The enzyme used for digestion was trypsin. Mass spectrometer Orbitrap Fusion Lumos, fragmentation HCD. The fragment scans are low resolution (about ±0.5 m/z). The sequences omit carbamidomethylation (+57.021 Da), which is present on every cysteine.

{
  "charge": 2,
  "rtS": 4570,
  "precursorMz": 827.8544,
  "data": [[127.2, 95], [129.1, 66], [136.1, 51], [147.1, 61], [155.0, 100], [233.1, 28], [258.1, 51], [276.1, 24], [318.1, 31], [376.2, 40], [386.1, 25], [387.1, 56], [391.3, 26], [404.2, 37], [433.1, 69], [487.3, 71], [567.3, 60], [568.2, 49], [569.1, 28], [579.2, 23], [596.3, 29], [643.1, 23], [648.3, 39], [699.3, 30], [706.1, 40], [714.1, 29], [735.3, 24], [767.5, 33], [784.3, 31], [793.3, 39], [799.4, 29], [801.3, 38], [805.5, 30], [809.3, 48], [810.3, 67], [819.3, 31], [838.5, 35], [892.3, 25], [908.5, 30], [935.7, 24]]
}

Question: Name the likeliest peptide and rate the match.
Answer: GPYDYGSNSFYQEK (confident)

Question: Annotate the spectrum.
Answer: 147.1 is y1 +K, 276.1 is y2 +E, 404.2 is y3 +Q, 567.3 is y4 +Y, 801.3 is y6 +SF, 799.4 is y13^2, 155.0 is b2 +GP, 318.1 is b3 +Y, 433.1 is b4 +D, 596.3 is b5 +Y, 129.1 is y1-18, 386.1 is y3-18, 579.2 is b5-17, 127.2 is a2, 136.1 is immonium Y

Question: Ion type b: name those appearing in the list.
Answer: b2, b3, b4 and b5.

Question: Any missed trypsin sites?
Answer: Zero missed sites.

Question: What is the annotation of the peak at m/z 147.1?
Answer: Ion: y1. m/z: 147.1. Corresponds to the last residue (K), charge 1+.

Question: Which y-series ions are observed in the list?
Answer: y1, y2, y3, y4, y6 and y13.